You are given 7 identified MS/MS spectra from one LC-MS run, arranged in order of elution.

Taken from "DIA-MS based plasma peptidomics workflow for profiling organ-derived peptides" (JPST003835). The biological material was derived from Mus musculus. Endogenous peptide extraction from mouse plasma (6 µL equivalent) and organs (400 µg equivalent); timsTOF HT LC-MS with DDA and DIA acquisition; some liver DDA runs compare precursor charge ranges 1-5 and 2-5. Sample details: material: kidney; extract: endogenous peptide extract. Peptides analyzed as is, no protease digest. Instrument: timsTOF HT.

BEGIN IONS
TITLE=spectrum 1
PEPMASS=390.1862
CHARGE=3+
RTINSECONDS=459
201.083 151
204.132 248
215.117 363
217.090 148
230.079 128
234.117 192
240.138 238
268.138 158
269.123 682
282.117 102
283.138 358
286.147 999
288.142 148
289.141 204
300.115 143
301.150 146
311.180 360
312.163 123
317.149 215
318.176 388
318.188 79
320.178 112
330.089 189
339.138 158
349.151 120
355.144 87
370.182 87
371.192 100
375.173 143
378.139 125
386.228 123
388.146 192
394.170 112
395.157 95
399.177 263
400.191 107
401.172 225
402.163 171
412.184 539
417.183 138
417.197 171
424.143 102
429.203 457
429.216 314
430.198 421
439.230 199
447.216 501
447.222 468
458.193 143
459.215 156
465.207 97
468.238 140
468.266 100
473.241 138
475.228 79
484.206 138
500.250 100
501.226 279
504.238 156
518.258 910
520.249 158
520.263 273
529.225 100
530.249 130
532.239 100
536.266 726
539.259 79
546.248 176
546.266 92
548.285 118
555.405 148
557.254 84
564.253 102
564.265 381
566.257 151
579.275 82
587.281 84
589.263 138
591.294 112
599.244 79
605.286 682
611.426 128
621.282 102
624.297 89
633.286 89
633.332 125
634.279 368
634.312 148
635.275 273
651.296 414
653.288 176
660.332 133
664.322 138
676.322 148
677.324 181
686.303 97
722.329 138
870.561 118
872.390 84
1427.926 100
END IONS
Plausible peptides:
1. ERMFSAENGK, 99%
Precursor mass error: +2.1 ppm
Protein: Transaldolase (Taldo1, Q93092)
Residues the ladder does not order: G9-K10
Peak assignments:
m/z 204.13: y2
m/z 268.14: b2-H2O
m/z 269.12: b2-NH3
m/z 286.15: b2
m/z 301.15: y3-NH3
m/z 317.15: b5-H2O++
m/z 318.18: y3
m/z 399.18: b3-H2O
m/z 402.16: internal SAEN
m/z 417.18: b7-H2O++
m/z 417.20: b3
m/z 429.20: y4-H2O
m/z 430.20: y4-NH3
m/z 447.22: y4
m/z 500.25: y5-H2O
m/z 501.23: y5-NH3
m/z 518.26: y5
m/z 520.25: y9++
m/z 536.27: a4
m/z 546.25: b4-H2O
m/z 564.27: b4
m/z 587.28: y6-H2O
m/z 605.29: y6
m/z 633.29: b5-H2O
m/z 651.30: b5
m/z 722.33: b6

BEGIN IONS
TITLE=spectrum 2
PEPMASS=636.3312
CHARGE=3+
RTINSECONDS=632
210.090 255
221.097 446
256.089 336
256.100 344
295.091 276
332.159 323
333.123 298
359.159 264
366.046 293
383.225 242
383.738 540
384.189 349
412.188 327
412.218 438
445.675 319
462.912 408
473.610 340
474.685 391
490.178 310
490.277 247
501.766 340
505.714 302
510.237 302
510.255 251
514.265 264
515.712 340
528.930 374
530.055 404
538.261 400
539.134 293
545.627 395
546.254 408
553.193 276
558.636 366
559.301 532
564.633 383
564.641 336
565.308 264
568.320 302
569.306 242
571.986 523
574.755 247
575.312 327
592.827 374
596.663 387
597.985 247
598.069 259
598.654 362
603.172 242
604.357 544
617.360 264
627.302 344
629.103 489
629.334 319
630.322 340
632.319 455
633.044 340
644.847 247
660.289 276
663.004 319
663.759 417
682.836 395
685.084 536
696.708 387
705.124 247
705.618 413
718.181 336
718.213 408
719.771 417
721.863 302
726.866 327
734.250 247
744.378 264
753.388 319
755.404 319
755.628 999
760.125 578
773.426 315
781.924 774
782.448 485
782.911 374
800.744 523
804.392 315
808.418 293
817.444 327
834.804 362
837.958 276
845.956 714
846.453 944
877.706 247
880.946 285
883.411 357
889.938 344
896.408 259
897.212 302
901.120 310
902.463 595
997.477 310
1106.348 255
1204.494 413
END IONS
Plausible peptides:
1. DTGAGSIREAGGAFGKREK, 90%
Precursor mass error: +3.2 ppm
Protein: ATPase inhibitor, mitochondrial (Atp5if1, O35143)
Residues the ladder does not order: G5-R8, E9-E18
Peak assignments:
m/z 256.09: b3-H2O
m/z 575.31: y11++
m/z 597.99: y18+++
m/z 630.32: parent-H2O+++
m/z 644.85: y12-NH3++
m/z 781.92: y15++
m/z 817.44: y16++
m/z 845.96: y17++
m/z 846.45: y17++ isotope
m/z 880.95: b18++
m/z 997.48: b11-H2O

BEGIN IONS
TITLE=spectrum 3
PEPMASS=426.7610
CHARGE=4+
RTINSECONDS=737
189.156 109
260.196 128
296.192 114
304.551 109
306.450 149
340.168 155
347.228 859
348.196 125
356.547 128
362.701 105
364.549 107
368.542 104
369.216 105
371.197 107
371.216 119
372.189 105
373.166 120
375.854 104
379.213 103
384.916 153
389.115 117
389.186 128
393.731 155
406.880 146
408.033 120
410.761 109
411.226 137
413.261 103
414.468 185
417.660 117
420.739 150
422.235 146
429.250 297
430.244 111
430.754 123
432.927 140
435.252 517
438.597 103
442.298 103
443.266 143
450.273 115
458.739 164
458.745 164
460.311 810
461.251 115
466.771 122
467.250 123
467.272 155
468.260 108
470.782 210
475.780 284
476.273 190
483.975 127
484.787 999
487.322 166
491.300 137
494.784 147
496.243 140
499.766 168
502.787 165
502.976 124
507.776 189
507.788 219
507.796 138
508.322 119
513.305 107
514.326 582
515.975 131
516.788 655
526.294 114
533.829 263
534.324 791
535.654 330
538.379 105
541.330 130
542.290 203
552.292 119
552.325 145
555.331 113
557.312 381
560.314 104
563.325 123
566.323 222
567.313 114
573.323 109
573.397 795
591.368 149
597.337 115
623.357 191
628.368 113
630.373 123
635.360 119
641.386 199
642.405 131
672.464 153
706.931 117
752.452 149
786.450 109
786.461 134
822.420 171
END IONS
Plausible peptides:
1. VM(ox)QRKSTGKVLLSLK, 90%
Precursor mass error: +1.2 ppm
Protein: Quinone oxidoreductase-like protein 2 (Cryzl2, Q3UNZ8)
Residues the ladder does not order: M2-K9, L14-K15
Peak assignments:
m/z 260.20: y2
m/z 347.23: y3
m/z 410.76: parent-CH4SO++++
m/z 413.26: internal QRK
m/z 442.30: y4-H2O
m/z 460.31: y4
m/z 467.27: b4-CH4SO
m/z 507.78: b9-H2O++
m/z 514.33: y10-H2O++
m/z 516.79: b9++
m/z 535.65: y14+++
m/z 557.31: b10-H2O++
m/z 566.32: b10++
m/z 573.40: y5
m/z 672.46: y6

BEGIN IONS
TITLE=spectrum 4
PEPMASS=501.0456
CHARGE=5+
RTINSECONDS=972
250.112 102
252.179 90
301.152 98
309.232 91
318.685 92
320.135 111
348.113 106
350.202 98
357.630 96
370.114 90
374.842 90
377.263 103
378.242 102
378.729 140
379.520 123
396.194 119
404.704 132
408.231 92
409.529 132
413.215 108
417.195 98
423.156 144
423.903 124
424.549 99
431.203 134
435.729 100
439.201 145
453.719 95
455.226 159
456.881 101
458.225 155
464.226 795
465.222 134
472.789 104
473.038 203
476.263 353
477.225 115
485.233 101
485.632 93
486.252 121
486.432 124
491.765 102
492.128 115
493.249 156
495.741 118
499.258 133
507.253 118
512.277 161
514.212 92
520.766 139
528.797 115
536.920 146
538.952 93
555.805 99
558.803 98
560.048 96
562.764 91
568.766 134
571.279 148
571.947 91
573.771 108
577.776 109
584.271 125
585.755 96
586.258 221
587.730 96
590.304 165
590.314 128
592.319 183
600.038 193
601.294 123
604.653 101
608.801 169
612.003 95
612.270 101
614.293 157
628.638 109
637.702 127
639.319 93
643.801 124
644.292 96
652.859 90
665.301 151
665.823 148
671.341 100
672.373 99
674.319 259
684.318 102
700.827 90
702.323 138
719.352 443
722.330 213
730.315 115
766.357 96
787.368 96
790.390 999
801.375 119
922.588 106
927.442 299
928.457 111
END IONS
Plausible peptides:
1. NARDESKKTANDMIHAENMRLG, 99%
Precursor mass error: +0.2 ppm
Protein: Moesin (Msn, P26041)
Residues the ladder does not order: N1-E5, S6-K7, K8-A10, M19-G22
Peak assignments:
m/z 439.20: b4-H2O
m/z 455.23: y8-H2O++
m/z 464.23: y8++
m/z 476.26: y4
m/z 507.25: b9-NH3++
m/z 520.77: y9++
m/z 571.28: b15+++
m/z 577.78: y10-NH3++
m/z 586.26: b5
m/z 590.30: y5
m/z 639.32: y17+++
m/z 643.80: y11++
m/z 665.82: b12++
m/z 700.83: y12++
m/z 702.32: y6-NH3
m/z 719.35: y6
m/z 722.33: b13-H2O++
m/z 790.39: y7
m/z 801.38: b7
m/z 927.44: y8

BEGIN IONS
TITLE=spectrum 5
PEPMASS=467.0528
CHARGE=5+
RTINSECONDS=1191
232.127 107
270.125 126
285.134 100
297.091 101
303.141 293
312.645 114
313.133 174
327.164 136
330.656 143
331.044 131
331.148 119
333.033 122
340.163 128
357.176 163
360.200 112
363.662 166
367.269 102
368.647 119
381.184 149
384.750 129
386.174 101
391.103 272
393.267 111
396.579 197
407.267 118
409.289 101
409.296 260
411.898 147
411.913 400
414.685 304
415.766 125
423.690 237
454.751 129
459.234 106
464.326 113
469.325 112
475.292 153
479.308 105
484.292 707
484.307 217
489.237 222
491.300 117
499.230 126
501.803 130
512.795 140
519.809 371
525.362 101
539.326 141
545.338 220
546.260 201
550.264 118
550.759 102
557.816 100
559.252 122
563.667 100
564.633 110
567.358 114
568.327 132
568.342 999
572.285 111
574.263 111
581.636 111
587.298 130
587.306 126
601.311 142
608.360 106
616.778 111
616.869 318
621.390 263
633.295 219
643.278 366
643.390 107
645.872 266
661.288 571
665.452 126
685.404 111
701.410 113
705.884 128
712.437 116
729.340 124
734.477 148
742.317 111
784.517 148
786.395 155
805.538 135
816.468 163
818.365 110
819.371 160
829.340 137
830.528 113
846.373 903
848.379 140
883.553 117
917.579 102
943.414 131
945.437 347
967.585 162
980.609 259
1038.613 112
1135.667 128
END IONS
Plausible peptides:
1. GERSSGSQGVPGPPAPARKLVFH, 90%
Precursor mass error: +1.4 ppm
Protein: PDZ domain-containing protein GIPC2 (Gipc2, Q9Z2H7)
Residues the ladder does not order: G1-G6, Q8-G9, P11-G12, P16-R18, K19-V21, F22-H23
Peak assignments:
m/z 285.13: y2-H2O
m/z 303.14: y2
m/z 331.15: b7++
m/z 386.17: b8-H2O++
m/z 414.69: b9-H2O++
m/z 423.69: b9++
m/z 469.33: internal ARKL
m/z 484.29: y8++
m/z 499.23: b5-H2O
m/z 519.81: y9++
m/z 546.26: a6
m/z 550.26: b12++
m/z 568.34: y10++
m/z 574.26: b6
m/z 608.36: y11-NH3++
m/z 616.87: y11++
m/z 633.30: a7
m/z 643.28: b7-H2O
m/z 643.39: y5
m/z 661.29: b7
m/z 829.34: b9-NH3
m/z 846.37: b9
m/z 945.44: b10
m/z 967.59: y8
m/z 1038.61: y9
m/z 1135.67: y10

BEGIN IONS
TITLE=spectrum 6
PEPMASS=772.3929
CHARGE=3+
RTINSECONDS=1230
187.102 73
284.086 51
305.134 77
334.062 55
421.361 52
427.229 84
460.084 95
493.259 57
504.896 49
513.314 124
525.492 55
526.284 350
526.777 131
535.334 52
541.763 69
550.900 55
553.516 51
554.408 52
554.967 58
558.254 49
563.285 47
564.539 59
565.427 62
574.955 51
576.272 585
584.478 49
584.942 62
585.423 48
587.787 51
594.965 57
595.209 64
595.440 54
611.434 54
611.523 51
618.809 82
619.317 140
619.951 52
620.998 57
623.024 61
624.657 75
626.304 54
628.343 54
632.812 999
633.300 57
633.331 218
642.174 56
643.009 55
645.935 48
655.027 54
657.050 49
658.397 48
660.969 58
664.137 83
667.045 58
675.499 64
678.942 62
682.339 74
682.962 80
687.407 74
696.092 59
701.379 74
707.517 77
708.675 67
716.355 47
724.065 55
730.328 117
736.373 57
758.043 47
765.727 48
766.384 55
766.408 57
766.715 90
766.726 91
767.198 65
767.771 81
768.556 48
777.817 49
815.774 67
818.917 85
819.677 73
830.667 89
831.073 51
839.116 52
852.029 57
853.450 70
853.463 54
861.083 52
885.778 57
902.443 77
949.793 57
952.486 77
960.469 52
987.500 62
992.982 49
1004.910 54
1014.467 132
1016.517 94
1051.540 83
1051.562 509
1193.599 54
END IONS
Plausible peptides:
1. APDKTEVTGDHIPTPQDLPQR, 90%
Precursor mass error: +0.7 ppm
Protein: cAMP-regulated phosphoprotein 19 (Arpp19, P56212)
Residues the ladder does not order: A1-D3, T5-D10, P13-T14, P15-Q16, L18-R21
Peak assignments:
m/z 427.23: y7++
m/z 513.31: y4
m/z 526.28: y9++
m/z 576.27: b11++
m/z 628.34: y5
m/z 632.81: b12++
m/z 766.38: parent-H2O+++
m/z 766.72: parent-NH3+++
m/z 853.45: y7
m/z 952.49: y17++
m/z 1014.47: b10
m/z 1016.52: y18++
m/z 1051.56: y9

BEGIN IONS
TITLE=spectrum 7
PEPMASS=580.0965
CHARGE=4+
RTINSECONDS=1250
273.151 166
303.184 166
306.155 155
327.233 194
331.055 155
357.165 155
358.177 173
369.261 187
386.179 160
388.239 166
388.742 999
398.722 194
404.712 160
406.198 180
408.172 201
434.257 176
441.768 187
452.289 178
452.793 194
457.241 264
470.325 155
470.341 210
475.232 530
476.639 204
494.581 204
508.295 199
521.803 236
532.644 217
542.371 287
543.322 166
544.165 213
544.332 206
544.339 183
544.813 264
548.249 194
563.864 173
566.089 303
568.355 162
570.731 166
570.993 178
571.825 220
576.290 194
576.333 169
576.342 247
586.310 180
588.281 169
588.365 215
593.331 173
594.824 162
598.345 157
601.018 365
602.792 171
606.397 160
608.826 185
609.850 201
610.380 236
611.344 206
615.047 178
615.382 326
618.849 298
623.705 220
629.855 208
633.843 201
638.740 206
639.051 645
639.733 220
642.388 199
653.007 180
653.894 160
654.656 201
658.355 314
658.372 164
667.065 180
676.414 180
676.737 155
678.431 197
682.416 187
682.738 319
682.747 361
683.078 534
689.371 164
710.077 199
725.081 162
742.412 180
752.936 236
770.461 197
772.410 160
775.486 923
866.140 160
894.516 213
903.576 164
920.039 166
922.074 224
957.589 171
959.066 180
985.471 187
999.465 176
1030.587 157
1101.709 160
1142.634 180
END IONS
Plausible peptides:
1. GSKMASATRVVQVVKPHAPLIK, 99%
Precursor mass error: +4.5 ppm
Residues the ladder does not order: G1-K3, S6-R9, H17-A18, P19-K22
Peak assignments:
m/z 273.15: b3
m/z 306.16: internal PHA
m/z 386.18: b4-H2O
m/z 388.24: y7++
m/z 452.29: y8++
m/z 452.79: y8++ isotope
m/z 470.34: y4
m/z 475.23: b5
m/z 476.64: y13+++
m/z 608.83: b12++
m/z 615.05: y17+++
m/z 615.38: y11++
m/z 658.36: b13++
m/z 678.43: y6
m/z 682.42: y19+++
m/z 682.75: y19+++ isotope
m/z 683.08: y19+++ 2nd isotope
m/z 775.49: y7
m/z 903.58: y8
m/z 922.07: y17++
m/z 957.59: y18++
m/z 1101.71: y10